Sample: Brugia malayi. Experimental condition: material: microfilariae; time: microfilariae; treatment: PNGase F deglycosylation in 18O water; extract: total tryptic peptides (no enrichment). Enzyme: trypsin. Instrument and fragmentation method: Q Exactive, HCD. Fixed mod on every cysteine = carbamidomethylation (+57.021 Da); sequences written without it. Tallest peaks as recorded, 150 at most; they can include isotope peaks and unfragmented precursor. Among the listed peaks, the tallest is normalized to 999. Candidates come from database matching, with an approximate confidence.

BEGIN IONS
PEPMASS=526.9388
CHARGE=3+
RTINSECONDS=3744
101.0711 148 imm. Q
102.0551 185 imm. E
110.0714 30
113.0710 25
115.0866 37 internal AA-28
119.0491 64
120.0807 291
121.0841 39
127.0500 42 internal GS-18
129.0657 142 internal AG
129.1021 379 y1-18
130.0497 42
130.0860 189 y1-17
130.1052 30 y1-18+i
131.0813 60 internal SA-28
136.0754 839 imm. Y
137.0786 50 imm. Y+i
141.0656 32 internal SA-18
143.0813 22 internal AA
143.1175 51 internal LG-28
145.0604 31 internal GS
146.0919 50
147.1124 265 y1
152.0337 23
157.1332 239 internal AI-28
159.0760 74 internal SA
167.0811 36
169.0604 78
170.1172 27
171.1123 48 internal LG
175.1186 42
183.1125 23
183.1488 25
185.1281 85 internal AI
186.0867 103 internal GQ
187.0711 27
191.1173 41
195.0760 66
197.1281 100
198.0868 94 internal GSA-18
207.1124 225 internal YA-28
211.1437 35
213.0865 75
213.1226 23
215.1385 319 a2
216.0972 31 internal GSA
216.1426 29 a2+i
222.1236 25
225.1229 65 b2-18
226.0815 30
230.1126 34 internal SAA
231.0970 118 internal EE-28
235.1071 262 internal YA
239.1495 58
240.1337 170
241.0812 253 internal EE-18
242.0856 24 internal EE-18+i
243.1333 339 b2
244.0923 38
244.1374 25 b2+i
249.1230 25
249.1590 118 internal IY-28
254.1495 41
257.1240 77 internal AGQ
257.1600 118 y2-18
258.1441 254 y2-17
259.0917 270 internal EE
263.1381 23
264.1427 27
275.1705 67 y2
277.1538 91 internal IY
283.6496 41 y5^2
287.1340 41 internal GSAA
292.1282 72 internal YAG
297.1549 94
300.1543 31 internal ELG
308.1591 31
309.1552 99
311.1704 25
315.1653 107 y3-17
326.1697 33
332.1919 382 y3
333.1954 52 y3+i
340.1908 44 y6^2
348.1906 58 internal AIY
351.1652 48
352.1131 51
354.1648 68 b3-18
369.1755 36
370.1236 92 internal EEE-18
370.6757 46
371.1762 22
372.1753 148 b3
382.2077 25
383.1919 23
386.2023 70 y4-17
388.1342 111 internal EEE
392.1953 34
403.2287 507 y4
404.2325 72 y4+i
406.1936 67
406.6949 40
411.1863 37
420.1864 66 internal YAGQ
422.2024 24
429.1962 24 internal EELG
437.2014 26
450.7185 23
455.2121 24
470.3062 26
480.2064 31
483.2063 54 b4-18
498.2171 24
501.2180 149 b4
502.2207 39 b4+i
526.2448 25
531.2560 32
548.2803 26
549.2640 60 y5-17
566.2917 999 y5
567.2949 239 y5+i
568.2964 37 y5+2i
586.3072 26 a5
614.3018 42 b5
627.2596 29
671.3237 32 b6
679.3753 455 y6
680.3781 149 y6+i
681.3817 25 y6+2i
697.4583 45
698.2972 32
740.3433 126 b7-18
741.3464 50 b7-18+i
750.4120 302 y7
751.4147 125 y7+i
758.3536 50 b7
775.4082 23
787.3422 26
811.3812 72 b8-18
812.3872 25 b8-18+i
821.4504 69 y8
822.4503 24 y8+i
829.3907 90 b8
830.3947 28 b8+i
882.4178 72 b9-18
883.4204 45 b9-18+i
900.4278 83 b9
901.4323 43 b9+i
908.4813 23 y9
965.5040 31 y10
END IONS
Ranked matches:
* IEEELGSAAIYAGQK | very strong, 99%
Mods: none; Calculated mass: 1577.7937 Da; Precursor mass error: +0.5 ppm; Share of listed intensity explained: 81%; Backbone bonds with an ion: 13 of 14